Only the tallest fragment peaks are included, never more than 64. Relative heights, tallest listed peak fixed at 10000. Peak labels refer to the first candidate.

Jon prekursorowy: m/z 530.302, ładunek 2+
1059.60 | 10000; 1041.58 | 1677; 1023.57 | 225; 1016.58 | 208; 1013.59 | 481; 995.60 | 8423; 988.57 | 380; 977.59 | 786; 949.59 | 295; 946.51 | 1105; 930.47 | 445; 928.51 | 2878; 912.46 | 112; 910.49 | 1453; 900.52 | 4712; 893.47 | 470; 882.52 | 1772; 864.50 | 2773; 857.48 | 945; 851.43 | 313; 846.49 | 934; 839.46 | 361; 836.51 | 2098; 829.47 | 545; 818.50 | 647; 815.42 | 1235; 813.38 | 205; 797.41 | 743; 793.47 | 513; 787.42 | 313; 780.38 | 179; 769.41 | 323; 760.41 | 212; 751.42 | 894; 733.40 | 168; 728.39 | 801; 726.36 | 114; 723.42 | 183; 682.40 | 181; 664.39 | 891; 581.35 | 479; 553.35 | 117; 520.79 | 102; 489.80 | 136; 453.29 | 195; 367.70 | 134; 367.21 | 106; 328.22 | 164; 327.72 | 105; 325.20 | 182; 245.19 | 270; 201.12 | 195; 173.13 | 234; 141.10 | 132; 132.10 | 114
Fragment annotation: 132.10 = y1 | 141.10 = a2 | 245.19 = y2 | 325.20 = b3 | 453.29 = b4 | 553.35 = a5 | 581.35 = b5 | 664.39 = b6-CH4SO | 728.39 = b6 | 751.42 = b7-CH4SO | 797.41 = b7-H2O | 815.42 = b7 | 864.50 = b8-CH4SO | 910.49 = b8-H2O | 928.51 = b8 | 1059.60 = precursor
Leading candidate: APRKQM[+15.9949]SLL
Match probability: 99%
Other candidates: n/a
PTMs: oxidation on M6
Chemical formula: C45H82N14O13S
Calculated monoisotopic mass: 1058.5907 Da
Share of listed intensity explained: 43%
Backbone bonds with an ion: 6 of 8
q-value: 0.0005
Organism: Homo sapiens
Observed mass: 1058.589 Da
Order taken from the database: A1-R3

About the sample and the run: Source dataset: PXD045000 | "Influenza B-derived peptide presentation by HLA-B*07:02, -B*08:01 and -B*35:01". The origin of the sample is Homo sapiens. The sample: strain: C1R.B*07:02; material: B-lymphoblastoid cells; genotype: transfected with HLA-B*07:02; treatment: uninfected; extract: HLA class I peptides immunopurified with W6/32 antibody; fraction: pool 7. Which protease was used? None; the peptides were measured undigested. The spectra were recorded on Q Exactive.